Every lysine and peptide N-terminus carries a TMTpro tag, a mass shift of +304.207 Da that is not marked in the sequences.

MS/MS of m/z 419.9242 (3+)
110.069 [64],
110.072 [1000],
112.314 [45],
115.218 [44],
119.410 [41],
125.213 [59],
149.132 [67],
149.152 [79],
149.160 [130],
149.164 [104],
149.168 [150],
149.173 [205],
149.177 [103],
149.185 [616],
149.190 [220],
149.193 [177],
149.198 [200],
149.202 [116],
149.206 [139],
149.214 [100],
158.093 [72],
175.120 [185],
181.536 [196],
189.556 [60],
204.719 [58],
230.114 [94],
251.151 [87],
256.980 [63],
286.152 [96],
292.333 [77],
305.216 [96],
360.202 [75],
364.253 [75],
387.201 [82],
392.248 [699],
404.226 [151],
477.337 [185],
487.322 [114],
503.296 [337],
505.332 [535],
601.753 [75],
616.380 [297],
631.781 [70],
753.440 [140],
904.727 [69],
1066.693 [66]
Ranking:
1. SIHLVTQR | confident
PTMs: only the fixed ones
Formula: C49[13C]7H97N15[15N]2O15
Matched intensity: 55%
Cleavages seen: 6 of 7
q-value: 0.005
Observed mass: 1256.751 Da
What each peak is:
175.120  y1
404.226  y3
503.296  y4
616.380  y5
753.440  y6
392.248  b1
505.332  b2
158.093  y1-NH3
286.152  y2-NH3
387.201  y3-NH3
487.322  b2-H2O
364.253  a1
477.337  a2
230.114  TQ internal
251.151  IH internal
110.072  imm H
305.216  cleaved tag

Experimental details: The sample material stems from Mus musculus. Experimental condition: strain: Ts65Dn x B6C3F1 offspring; material: cerebral cortex synaptic fraction; extract: Triton-insoluble synaptic fraction. Cleaved with trypsin. The instrument used was Orbitrap Fusion.